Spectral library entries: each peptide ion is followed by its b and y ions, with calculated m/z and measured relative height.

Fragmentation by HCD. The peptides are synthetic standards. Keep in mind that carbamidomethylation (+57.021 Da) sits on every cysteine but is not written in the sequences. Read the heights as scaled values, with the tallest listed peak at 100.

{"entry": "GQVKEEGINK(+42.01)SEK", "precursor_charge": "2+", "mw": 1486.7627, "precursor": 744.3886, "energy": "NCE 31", "mz": [147.113, 186.087, 285.156, 363.187, 413.251, 533.293, 542.293, 602.314, 647.336, 651.849, 671.336, 760.420, 817.441, 841.441, 946.484, 1075.527, 1203.622, 1302.690, 1341.664], "rel_int": [14, 100, 34, 18, 3, 10, 18, 62, 29, 33, 11, 5, 39, 13, 47, 96, 53, 20, 4], "annotation": ["y1", "b2", "b3", "y3", "b4", "y4", "b5", "y10^2+", "y5", "y11^2+", "b6", "y6", "y7", "b8", "y8", "y9", "y10", "y11", "b12"]}

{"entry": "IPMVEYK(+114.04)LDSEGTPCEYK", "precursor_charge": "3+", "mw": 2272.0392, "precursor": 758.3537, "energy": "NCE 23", "mz": [147.113, 211.144, 310.176, 441.253, 570.296, 602.308, 649.782, 696.302, 710.345, 733.359, 789.379, 852.383, 854.371, 916.904, 966.438, 975.497, 983.414, 1031.958, 1070.446, 1080.485, 1088.581, 1185.473, 1203.608], "rel_int": [19, 27, 24, 11, 24, 33, 13, 100, 33, 37, 35, 24, 92, 35, 35, 13, 33, 41, 59, 59, 17, 41, 17], "annotation": ["y1", "b2", "y2", "b4", "b5", "b9^2+", "y11^2+", "y5", "b11^2+", "b6", "b13^2+", "y13^2+", "y7", "y14^2+", "y15^2+", "b7", "y8", "y16^2+", "y9", "y17^2+", "b8", "y10", "b9"]}

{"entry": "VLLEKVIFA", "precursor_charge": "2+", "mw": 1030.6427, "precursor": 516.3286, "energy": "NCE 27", "mz": [213.160, 237.123, 326.244, 350.207, 398.271, 410.252, 455.286, 466.794, 471.805, 577.371, 583.381, 682.450, 706.413, 795.534, 819.497, 932.582, 942.602], "rel_int": [67, 36, 6, 2, 1, 8, 3, 5, 2, 10, 35, 16, 28, 37, 100, 14, 8], "annotation": ["b2", "y2", "b3", "y3", "b7^2+", "y7^2+", "b4", "y8^2+", "b8^2+", "y5", "b5", "b6", "y6", "b7", "y7", "y8", "b8"]}

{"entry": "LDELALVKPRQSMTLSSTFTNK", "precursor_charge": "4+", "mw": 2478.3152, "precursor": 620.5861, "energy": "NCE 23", "mz": [147.113, 229.118, 255.140, 261.156, 305.663, 349.179, 358.161, 362.203, 392.695, 449.237, 471.245, 490.295, 494.610, 509.272, 528.292, 565.987, 594.998, 608.993, 610.320, 655.366, 670.366, 697.352, 708.061, 740.396, 741.411, 751.075, 754.435, 778.411, 784.384, 789.418, 791.935, 799.404, 848.477, 863.451, 891.993, 897.468, 935.509, 998.515], "rel_int": [5, 24, 3, 3, 11, 11, 8, 14, 19, 5, 3, 3, 3, 35, 24, 5, 24, 5, 43, 11, 5, 57, 11, 3, 11, 68, 11, 11, 81, 86, 100, 8, 51, 3, 16, 8, 11, 5], "annotation": ["y1", "b2", "y4^2+", "y2", "y5^2+", "y6^2+", "b3", "y3", "y7^2+", "y8^2+", "b4", "b9^2+", "b13^3+", "y4", "b14^3+", "b15^3+", "b16^3+", "y16^3+", "y5", "b6", "y18^3+", "y6", "y19^3+", "b20^3+", "b13^2+", "y20^3+", "b7", "b21^3+", "y7", "y21^3+", "b14^2+", "y14^2+", "b15^2+", "y15^2+", "b16^2+", "y8", "b17^2+", "y9"]}

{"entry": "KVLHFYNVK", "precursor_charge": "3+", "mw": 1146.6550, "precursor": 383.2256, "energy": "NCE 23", "mz": [147.113, 228.171, 239.660, 246.181, 313.195, 335.682, 341.255, 360.224, 394.726, 404.211, 451.748, 460.753, 478.314, 501.282, 510.287, 523.287, 625.382, 670.356, 788.445, 807.415, 902.488], "rel_int": [20, 2, 15, 6, 2, 29, 4, 15, 4, 59, 16, 47, 21, 5, 100, 50, 2, 52, 1, 11, 6], "annotation": ["y1", "b2", "b4^2+", "y2", "b5^2+", "y5^2+", "b3", "y3", "b6^2+", "y6^2+", "b7^2+", "y7^2+", "b4", "b8^2+", "y8^2+", "y4", "b5", "y5", "b6", "y6", "b7"]}

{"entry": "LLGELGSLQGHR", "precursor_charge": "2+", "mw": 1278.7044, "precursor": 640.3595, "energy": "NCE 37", "mz": [175.119, 227.175, 284.197, 312.178, 349.191, 369.199, 377.701, 413.239, 434.243, 497.258, 527.275, 583.817, 610.342, 697.374, 754.395, 867.480, 996.522, 1053.544, 1166.628], "rel_int": [24, 30, 20, 5, 1, 18, 4, 11, 7, 16, 4, 2, 14, 20, 100, 55, 10, 91, 8], "annotation": ["y1", "b2", "b3", "y2", "y6^2+", "y3", "y7^2+", "b4", "y8^2+", "y4", "y10^2+", "y11^2+", "y5", "y6", "y7", "y8", "y9", "y10", "y11"]}

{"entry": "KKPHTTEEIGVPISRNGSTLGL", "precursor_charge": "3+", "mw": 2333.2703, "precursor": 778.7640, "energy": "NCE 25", "mz": [129.102, 132.102, 189.123, 302.207, 476.248, 532.790, 557.814, 561.301, 610.835, 659.362, 715.904, 759.420, 817.453, 904.485, 951.489, 966.518, 1017.042, 1064.573, 1073.584, 1102.095, 1114.621, 1121.595, 1220.663, 1270.711], "rel_int": [9, 5, 11, 4, 5, 7, 62, 24, 100, 5, 4, 4, 2, 7, 2, 4, 13, 5, 11, 5, 65, 7, 24, 2], "annotation": ["b2^2+", "y1", "y2", "y3", "b8^2+", "b9^2+", "y11^2+", "b10^2+", "b11^2+", "b12^2+", "b13^2+", "b14^2+", "y8", "y9", "b8", "b18^2+", "b19^2+", "b9", "b20^2+", "b21^2+", "y11", "b10", "b11", "y13"]}

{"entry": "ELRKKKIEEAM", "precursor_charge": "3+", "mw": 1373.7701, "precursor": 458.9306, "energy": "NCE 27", "mz": [150.058, 221.095, 448.806, 513.327, 527.330, 577.848, 613.367], "rel_int": [35, 5, 1, 4, 1, 16, 100], "annotation": ["y1", "y2", "b7^2+", "b8^2+", "b4", "b9^2+", "b10^2+"]}

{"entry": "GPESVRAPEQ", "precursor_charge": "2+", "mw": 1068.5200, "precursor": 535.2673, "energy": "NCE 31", "mz": [147.076, 155.081, 284.124, 371.156, 373.172, 444.209, 462.233, 506.757, 600.310, 626.326, 697.363, 699.378, 786.410, 915.453, 923.458], "rel_int": [44, 47, 28, 8, 32, 16, 8, 33, 31, 19, 35, 26, 100, 66, 52], "annotation": ["y1", "b2", "b3", "b4", "y3", "y4", "b9^2+", "y9^2+", "y5", "b6", "b7", "y6", "y7", "y8", "b9"]}

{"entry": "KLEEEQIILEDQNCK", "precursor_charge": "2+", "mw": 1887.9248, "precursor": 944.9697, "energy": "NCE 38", "mz": [147.113, 242.186, 307.143, 371.229, 421.186, 500.271, 549.245, 664.272, 757.373, 793.315, 870.457, 906.399, 983.541, 1019.483, 1096.625, 1132.567, 1340.694, 1389.668, 1518.710], "rel_int": [16, 19, 100, 19, 60, 14, 33, 52, 40, 51, 52, 68, 36, 54, 12, 17, 4, 4, 4], "annotation": ["y1", "b2", "y2", "b3", "y3", "b4", "y4", "y5", "b6", "y6", "b7", "y7", "b8", "y8", "b9", "y9", "b11", "y11", "y12"]}